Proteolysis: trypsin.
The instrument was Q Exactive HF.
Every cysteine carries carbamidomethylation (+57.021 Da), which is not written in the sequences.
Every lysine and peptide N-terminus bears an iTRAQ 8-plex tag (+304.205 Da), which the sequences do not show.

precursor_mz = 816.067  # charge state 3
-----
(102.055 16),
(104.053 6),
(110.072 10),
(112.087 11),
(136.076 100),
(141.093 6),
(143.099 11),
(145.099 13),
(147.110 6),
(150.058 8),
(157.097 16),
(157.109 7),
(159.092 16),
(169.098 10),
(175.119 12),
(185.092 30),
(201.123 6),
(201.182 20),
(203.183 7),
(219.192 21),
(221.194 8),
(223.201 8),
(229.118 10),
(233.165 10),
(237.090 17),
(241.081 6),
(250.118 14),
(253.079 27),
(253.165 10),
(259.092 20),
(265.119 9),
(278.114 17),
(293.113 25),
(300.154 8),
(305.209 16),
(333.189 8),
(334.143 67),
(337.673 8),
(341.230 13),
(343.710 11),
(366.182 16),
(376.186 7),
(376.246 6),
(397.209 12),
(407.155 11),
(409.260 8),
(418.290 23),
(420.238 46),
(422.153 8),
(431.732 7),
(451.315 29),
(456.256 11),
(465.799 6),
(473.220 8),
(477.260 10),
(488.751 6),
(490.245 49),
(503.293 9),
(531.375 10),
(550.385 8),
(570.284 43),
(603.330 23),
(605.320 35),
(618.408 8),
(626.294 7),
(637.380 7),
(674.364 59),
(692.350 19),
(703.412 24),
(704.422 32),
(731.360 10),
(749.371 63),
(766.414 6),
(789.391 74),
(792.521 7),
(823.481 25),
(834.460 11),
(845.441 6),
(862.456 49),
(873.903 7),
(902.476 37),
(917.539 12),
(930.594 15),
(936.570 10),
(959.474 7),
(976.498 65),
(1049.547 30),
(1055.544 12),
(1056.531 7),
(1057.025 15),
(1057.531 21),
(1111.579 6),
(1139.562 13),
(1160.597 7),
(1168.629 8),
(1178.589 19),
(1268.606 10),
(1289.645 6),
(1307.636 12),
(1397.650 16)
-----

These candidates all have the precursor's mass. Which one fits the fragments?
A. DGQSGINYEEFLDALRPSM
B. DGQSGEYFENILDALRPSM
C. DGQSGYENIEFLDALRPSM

A - DGQSGINYEEFLDALRPSM.

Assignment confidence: confident
Marked peaks: 102.055 (E immonium), 104.053 (M immonium), 112.087 (R-NH3 immonium), 136.076 (Y immonium), 150.058 (y1), 157.097 (int(PS-CO)), 185.092 (int(PS)), 201.123 (int(LD-CO)), 229.118 (int(LD)), 237.090 (y2), 241.081 (int(EE-H2O)), 250.118 (int(NY-CO)), 259.092 (int(EE)), 265.119 (int(YE-CO)), 278.114 (int(NY)), 293.113 (int(YE)), 300.154 (int(LDA)), 334.143 (y3), 341.230 (int(ALR)), 376.186 (int(FLD)), 407.155 (int(NYE)), 420.238 (b1), 422.153 (int(YEE)), 456.256 (int(DALR)), 473.220 (y4-NH3), 477.260 (b2), 490.245 (y4), 603.330 (y5), 605.320 (b3), 674.364 (y6), 692.350 (b4), 731.360 (b5-H2O), 749.371 (b5), 789.391 (y7), 834.460 (a6), 862.456 (b6), 902.476 (y8), 959.474 (b7-NH3), 976.498 (b7), 1049.547 (y9), 1057.025 (b16++), 1057.531 (b16++ isotope), 1139.562 (b8), 1178.589 (y10), 1268.606 (b9), 1307.636 (y11), 1397.650 (b10)